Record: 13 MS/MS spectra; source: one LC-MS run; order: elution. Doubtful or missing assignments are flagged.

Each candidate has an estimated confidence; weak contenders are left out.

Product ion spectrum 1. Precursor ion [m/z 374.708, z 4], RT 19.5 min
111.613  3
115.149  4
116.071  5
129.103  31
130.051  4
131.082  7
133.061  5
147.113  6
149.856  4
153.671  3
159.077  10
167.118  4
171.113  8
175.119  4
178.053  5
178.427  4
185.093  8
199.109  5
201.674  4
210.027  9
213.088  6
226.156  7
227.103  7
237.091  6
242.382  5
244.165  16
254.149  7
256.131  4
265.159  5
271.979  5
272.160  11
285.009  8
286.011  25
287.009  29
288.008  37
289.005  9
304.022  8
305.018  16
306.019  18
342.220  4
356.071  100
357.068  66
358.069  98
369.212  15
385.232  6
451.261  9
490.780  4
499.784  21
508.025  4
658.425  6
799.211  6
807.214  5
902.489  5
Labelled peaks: 129.10 (y1-H2O), 131.08 (a2), 147.11 (y1), 159.08 (b2), 226.16 (y2-H2O), 244.17 (y2), 254.15 (b3-H2O), 272.16 (b3), 369.21 (b4), 385.23 (y7-NH3++), 451.26 (y8++), 490.78 (y9-H2O++), 499.78 (y9++), 658.43 (y6)
Peptide call: SALPEPDQSAKKPK
Confidence: very strong, 99%
Modified residues: none; Formula: C65H110N18O22; Monoisotopic mass: 1494.8042 Da; Protein: Coilin (COIL, Q8RWK8)

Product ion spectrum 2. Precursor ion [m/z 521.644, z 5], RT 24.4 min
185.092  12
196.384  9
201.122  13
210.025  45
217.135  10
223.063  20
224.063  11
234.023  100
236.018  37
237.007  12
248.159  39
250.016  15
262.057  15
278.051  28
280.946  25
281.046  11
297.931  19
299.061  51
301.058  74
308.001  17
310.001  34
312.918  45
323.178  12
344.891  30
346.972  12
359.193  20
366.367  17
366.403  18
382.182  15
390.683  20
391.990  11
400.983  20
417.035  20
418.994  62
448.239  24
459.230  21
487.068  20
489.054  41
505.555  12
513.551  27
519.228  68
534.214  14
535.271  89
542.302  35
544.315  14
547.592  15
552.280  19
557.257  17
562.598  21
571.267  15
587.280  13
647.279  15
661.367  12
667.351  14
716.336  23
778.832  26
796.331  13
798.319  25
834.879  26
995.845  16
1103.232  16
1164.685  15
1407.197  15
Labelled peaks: 248.16 (y2), 359.19 (y3-H2O), 448.24 (y4), 459.23 (b4), 519.23 (b13+++), 535.27 (y5), 716.34 (b6), 834.88 (b14++)
Peptide call: RSSQQEESKEHNDLC[+57.0215]QLSAETK
Confidence: strong, 90%
Modified residues: carbamidomethylation on C15; Formula: C103H170N34O43S; Monoisotopic mass: 2603.1882 Da; Protein: Coilin (COIL, Q8RWK8)

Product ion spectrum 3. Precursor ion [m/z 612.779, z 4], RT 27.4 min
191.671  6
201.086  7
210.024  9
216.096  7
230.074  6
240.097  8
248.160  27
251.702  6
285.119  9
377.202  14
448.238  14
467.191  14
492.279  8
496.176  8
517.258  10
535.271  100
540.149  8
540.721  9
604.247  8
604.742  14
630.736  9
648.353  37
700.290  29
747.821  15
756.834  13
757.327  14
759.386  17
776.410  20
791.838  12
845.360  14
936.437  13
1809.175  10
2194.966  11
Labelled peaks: 201.09 (AE internal), 216.10 (SQ internal), 230.07 (ND internal), 248.16 (y2), 285.12 (b3-H2O), 377.20 (y3), 448.24 (y4), 467.19 (b12+++), 496.18 (EHND internal), 517.26 (y5-H2O), 535.27 (y5), 648.35 (y6), 700.29 (b12++), 747.82 (b13-H2O++), 756.83 (b13++), 759.39 (y7-NH3), 776.41 (y7), 936.44 (y8)
Peptide call: SSQQEESKEHNDLC[+57.0215]QLSAETK
Confidence: strong, 90%
Modified residues: carbamidomethylation on C14; Formula: C97H158N30O42S; Monoisotopic mass: 2447.0871 Da; Protein: Coilin (COIL, Q8RWK8)

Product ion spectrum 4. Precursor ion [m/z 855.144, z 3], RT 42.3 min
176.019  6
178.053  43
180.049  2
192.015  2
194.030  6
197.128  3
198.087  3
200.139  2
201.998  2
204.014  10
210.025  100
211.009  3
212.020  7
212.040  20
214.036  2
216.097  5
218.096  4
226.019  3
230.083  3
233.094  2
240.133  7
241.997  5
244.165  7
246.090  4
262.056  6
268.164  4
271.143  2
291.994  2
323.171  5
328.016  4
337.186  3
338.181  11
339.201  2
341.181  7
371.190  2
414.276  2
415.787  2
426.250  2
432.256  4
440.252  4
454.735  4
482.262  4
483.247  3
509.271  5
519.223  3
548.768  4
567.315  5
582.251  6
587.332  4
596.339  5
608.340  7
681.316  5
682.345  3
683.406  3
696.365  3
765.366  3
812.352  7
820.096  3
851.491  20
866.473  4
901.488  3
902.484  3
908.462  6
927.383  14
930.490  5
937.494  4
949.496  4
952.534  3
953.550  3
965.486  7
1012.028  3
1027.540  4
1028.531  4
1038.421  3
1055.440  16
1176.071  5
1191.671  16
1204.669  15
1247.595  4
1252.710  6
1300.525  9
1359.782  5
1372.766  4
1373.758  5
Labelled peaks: 244.17 (y2), 414.28 (y4), 426.25 (y9++), 482.26 (b11++), 567.32 (b13++), 587.33 (y13-H2O++), 596.34 (y13++), 683.41 (y7), 696.37 (b8), 851.49 (y9), 866.47 (b10), 952.53 (y10), 1012.03 (y23-NH3++), 1191.67 (y13), 1204.67 (b14), 1359.78 (y15), 1372.77 (b16), 1373.76 (b16 isotope)
Peptide call: LAKGPGGDVAPVAAPAPAATPAPTAAVPK
Confidence: strong, 90%
Modified residues: none; Formula: C116H191N31O34; Monoisotopic mass: 2562.4170 Da

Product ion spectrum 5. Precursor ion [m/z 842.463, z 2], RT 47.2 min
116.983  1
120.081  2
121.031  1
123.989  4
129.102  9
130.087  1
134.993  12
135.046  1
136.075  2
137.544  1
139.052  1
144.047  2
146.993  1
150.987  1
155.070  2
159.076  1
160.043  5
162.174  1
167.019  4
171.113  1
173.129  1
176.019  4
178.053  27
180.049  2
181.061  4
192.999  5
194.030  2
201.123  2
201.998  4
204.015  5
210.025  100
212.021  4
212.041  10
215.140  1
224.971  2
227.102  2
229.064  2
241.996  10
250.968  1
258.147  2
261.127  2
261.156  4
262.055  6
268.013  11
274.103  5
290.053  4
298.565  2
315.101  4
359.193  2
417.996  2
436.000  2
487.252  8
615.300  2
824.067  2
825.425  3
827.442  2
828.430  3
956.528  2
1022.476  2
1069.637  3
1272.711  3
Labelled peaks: 129.10 (y1-H2O), 130.09 (y1-NH3), 159.08 (b2), 261.16 (y2), 274.10 (b3), 487.25 (y4), 615.30 (b6), 1069.64 (y9)
Peptide call: TGDIVEIKLEVPENK
Confidence: strong, 90%
Modified residues: none; Formula: C74H126N18O26; Monoisotopic mass: 1682.9091 Da

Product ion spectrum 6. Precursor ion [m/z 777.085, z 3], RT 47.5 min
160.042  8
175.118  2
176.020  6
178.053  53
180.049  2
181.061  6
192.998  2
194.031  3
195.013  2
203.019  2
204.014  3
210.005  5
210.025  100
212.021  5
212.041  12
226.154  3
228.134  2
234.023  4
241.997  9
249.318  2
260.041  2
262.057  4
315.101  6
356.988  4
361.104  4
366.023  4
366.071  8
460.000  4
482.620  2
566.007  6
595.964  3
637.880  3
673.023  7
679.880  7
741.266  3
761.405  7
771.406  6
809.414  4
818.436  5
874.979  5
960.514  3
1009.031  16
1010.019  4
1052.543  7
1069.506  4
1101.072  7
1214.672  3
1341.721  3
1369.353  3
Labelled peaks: 175.12 (y1), 226.15 (b2), 673.02 (y18+++), 679.88 (y12++), 761.41 (y13++), 771.41 (p-NH3+++), 809.41 (y14-H2O++), 818.44 (y14++), 874.98 (y15++), 960.51 (y17++), 1009.03 (y18++), 1052.54 (y19++), 1101.07 (y20++), 1341.72 (y12-NH3)
Peptide call: KPSPGNLNYPSITAVFPTNRR
Confidence: strong, 90%
Modified residues: none; Formula: C104H165N31O30; Monoisotopic mass: 2328.2339 Da; Protein: Subtilisin-like protease SBT1.6 (SBT1.6, O49607)

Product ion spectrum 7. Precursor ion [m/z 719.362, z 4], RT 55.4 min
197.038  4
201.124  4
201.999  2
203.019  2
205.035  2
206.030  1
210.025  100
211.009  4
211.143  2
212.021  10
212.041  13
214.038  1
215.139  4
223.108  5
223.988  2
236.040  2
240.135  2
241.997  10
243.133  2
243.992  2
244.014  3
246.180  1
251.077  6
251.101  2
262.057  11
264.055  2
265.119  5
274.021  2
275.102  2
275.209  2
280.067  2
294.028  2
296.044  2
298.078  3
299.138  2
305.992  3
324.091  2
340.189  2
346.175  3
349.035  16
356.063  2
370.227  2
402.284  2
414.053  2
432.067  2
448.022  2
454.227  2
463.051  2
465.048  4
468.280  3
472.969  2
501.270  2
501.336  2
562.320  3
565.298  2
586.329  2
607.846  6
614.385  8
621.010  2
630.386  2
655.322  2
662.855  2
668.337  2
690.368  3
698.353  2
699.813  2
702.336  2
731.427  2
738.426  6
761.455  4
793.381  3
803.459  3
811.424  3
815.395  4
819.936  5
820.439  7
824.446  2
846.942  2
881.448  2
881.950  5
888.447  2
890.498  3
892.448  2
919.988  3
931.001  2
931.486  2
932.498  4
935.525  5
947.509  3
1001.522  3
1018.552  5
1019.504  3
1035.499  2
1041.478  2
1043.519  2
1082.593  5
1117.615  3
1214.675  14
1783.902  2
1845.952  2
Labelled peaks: 201.12 (b2), 275.21 (y2), 340.19 (y8+++), 346.18 (b3-H2O), 501.27 (y8-NH3++), 607.85 (y10++), 614.39 (y5), 761.46 (y6), 890.50 (y7), 1001.52 (y8-NH3), 1018.55 (y8), 1117.62 (y9), 1214.68 (y10)
Peptide call: ISYYDPDSKMVTLM[+15.9949]PVQEFPIEKK
Confidence: weak, 55%
Could also be: ISYYDPDSKM[+15.9949]VTLMPVQEFPIEKK, very weak, 35%
Localization is not certain.
Protein: Coilin (COIL, Q8RWK8)

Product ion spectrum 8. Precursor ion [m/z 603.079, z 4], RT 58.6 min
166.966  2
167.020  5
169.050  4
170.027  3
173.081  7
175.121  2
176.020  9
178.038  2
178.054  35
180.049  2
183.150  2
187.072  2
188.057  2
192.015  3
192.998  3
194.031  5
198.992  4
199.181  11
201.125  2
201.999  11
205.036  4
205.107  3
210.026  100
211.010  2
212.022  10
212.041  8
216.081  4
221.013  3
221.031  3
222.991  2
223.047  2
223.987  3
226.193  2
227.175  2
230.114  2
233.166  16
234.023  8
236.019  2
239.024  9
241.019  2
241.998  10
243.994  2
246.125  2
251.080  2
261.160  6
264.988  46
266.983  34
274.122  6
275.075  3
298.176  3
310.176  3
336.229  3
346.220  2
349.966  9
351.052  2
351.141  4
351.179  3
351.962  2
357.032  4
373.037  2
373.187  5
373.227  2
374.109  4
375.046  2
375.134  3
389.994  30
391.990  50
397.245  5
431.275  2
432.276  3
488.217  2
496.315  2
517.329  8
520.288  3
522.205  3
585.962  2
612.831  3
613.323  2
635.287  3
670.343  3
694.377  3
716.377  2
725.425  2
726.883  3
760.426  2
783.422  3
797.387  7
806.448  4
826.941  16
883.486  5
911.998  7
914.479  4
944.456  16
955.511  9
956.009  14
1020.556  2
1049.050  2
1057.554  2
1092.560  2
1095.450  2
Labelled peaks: 175.12 (y1), 199.18 (a2), 227.18 (b2), 520.29 (y4), 612.83 (y10++), 670.34 (y11++), 726.88 (y12++), 783.42 (y13++), 806.45 (y7), 826.94 (y14++), 883.49 (y15++), 912.00 (y16++), 955.51 (y17++), 956.01 (y17++ isotope)
Peptide call: LLSGESGISLIDRFDASKFPTR
Confidence: strong, 90%
Modified residues: none; Formula: C107H173N29O34; Monoisotopic mass: 2408.2700 Da

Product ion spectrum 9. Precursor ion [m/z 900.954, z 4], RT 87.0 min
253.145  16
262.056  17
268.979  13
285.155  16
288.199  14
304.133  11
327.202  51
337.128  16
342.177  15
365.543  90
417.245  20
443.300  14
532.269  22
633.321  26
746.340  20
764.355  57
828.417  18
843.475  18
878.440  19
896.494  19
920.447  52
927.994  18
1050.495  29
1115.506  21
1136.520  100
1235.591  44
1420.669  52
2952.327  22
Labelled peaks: 285.16 (VNA internal), 288.20 (y2), 327.20 (b3), 342.18 (NQV internal), 417.25 (y3), 532.27 (y4), 633.32 (y5), 746.34 (y6-H2O), 764.36 (y6), 828.42 (b15++), 896.49 (b8), 920.45 (y8), 1136.52 (y10), 1235.59 (y11), 1420.67 (y13)
Peptide call: VVQLTAFHPFESALDALNQVNAVSEGVMTDELR
Confidence: strong, 90%
Modified residues: none; Formula: C158H250N42O52S; Monoisotopic mass: 3599.7930 Da

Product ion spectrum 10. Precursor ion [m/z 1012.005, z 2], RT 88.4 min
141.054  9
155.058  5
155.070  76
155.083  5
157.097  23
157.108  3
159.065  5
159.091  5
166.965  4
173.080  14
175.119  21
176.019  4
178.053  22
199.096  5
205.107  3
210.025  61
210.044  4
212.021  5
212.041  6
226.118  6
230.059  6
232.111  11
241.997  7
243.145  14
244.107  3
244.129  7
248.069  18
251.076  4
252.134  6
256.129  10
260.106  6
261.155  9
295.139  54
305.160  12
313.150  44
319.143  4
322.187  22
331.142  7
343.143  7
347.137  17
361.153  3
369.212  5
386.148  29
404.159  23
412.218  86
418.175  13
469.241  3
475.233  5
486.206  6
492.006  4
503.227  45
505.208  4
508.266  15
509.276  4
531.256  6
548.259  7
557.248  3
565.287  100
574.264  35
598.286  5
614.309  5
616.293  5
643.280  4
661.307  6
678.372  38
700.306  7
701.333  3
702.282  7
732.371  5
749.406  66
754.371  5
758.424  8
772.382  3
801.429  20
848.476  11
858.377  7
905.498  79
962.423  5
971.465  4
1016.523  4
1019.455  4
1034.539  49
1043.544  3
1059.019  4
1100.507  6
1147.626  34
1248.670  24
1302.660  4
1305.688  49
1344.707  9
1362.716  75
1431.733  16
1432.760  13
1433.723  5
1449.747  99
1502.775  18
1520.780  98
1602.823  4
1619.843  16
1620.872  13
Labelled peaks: 319.14 (a4), 347.14 (b4), 386.15 (b5-H2O), 404.16 (b5), 475.23 (a6), 503.23 (b6), 574.26 (b7), 643.28 (b8-H2O), 801.43 (y16-H2O++), 1344.71 (y13-H2O), 1362.72 (y13), 1431.73 (y14-H2O), 1449.75 (y14), 1502.78 (y15-H2O), 1520.78 (y15), 1602.82 (y16-NH3), 1619.84 (y16)
Peptide call: MGSAGVASSSSDVAISALREK
Confidence: strong, 90%
Modified residues: none; Formula: C82H143N25O32S; Monoisotopic mass: 2022.0052 Da

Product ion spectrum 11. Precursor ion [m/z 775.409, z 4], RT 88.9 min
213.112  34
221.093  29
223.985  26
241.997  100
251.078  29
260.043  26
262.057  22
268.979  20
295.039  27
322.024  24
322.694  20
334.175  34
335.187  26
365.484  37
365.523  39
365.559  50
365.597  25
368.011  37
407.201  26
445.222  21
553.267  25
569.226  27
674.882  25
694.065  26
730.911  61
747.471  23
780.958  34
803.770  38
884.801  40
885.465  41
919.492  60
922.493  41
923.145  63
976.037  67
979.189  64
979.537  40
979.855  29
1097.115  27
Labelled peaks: 221.09 (b2), 334.18 (b3), 730.91 (y12++), 884.80 (y22+++), 919.49 (y15++), 922.49 (y23+++), 976.04 (y16++), 979.19 (y25+++), 1097.12 (y18++)
Peptide call: YGLLDESQNKLDYVLALTVENFLERR
Confidence: strong, 90%
Modified residues: none; Formula: C139H220N36O44; Monoisotopic mass: 3097.6084 Da

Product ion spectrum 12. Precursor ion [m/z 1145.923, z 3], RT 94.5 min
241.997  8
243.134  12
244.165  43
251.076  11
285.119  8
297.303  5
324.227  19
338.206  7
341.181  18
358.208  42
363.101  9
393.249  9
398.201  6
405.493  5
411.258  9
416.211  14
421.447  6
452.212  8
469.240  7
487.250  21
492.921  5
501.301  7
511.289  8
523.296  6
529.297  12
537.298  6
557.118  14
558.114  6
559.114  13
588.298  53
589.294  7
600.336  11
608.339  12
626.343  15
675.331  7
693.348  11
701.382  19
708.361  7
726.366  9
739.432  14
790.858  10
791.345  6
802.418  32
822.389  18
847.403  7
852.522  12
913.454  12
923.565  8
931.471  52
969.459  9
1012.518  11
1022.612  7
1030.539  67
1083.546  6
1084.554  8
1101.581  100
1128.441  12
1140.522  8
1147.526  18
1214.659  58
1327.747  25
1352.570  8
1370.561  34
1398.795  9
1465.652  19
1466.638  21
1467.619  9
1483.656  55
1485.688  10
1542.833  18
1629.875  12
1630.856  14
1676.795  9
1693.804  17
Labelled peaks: 243.13 (b2), 244.17 (y2), 324.23 (IPI internal), 338.21 (b3-H2O), 341.18 (y3-NH3), 358.21 (y3), 411.26 (PIIS internal), 469.24 (y4-H2O), 487.25 (y4), 588.30 (y5), 675.33 (b6-H2O), 693.35 (b6), 701.38 (y6), 822.39 (b7), 913.45 (y8-H2O), 931.47 (y8), 969.46 (b8), 1012.52 (y9-H2O), 1030.54 (y9), 1084.55 (y10-NH3), 1101.58 (y10), 1140.52 (b10), 1214.66 (y11), 1327.75 (y12), 1352.57 (b12-H2O), 1370.56 (b12), 1398.80 (y13), 1465.65 (b13-H2O), 1466.64 (b13-NH3), 1483.66 (b13), 1542.83 (y15), 1629.88 (y16), 1693.80 (b15)
Peptide call: ELLSSYEFNGDDIPIISGSALLAVETLTENPK
Confidence: very strong, 99%
Modified residues: none; Formula: C153H243N35O54; Monoisotopic mass: 3434.7345 Da

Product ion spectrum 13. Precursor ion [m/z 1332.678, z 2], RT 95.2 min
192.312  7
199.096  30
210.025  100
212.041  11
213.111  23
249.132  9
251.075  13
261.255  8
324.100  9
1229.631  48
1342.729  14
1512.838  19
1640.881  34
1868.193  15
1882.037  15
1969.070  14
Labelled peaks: 324.10 (b2), 1229.63 (y11), 1342.73 (y12), 1512.84 (y14), 1640.88 (y15), 1882.04 (y17), 1969.07 (y18)
Peptide call: YC[+57.0215]MQLSQIQGLIGSVEEQLAQLR
Confidence: strong, 90%
Modified residues: carbamidomethylation on C2; Formula: C114H190N32O37S2; Monoisotopic mass: 2663.3411 Da; Protein: Keratin, type I cytoskeletal 16 (KRT16, P08779)

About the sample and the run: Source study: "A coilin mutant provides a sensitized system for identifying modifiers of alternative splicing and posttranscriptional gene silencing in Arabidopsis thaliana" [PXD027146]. Organism of origin: Arabidopsis thaliana. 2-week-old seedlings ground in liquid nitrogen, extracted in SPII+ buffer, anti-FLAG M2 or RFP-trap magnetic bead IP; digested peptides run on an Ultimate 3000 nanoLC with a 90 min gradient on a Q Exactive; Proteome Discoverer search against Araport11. Sample details: strain: Col-0; material: seedlings; time: 2 weeks old. Digestion: trypsin. Recorded with HCD fragmentation (instrument: Q Exactive).